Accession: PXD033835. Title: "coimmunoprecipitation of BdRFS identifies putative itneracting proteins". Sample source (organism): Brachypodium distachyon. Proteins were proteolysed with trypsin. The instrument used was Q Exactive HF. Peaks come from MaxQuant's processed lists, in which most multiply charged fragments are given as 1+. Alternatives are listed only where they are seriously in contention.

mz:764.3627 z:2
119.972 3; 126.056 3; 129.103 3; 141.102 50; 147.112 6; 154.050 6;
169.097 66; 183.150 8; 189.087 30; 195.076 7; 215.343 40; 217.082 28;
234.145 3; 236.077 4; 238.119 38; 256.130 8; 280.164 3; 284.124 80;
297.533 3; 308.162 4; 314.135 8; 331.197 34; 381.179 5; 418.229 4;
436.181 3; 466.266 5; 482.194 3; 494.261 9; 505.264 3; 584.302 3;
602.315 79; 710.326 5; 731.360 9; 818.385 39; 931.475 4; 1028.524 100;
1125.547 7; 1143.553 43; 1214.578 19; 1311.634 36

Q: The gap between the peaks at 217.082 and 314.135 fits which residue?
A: The residue matching the gap of 97.053 is proline (P), residue mass 97.053.

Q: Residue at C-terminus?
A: It is lysine (K).

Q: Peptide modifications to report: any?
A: Yes, the peptide bears formylation on S5.

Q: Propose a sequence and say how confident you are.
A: SEPAS(+27.99)PISEPSSPSK
How sure: probable
Next best: none close

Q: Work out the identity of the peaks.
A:
y1-H2O: 129.103
int PA-CO: 141.102
y1: 147.112
int PA: 169.097
a2: 189.087
b2: 217.082
y2: 234.145
int PAS(+27.99): 284.124
b3: 314.135
y3: 331.197
int PAS(+27.99)P: 381.179
y4: 418.229
b5-H2O: 482.194
int PAS(+27.99)PI: 494.261
y5: 505.264
y6-H2O: 584.302
y6: 602.315
b7: 710.326
y7: 731.360
y8: 818.385
y9: 931.475
y10: 1028.524
y11-H2O: 1125.547
y11: 1143.553
y12: 1214.578
y13: 1311.634

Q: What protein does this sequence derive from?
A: Uncharacterized protein (LOC100827723, I1IQE0), residues 84 to 98.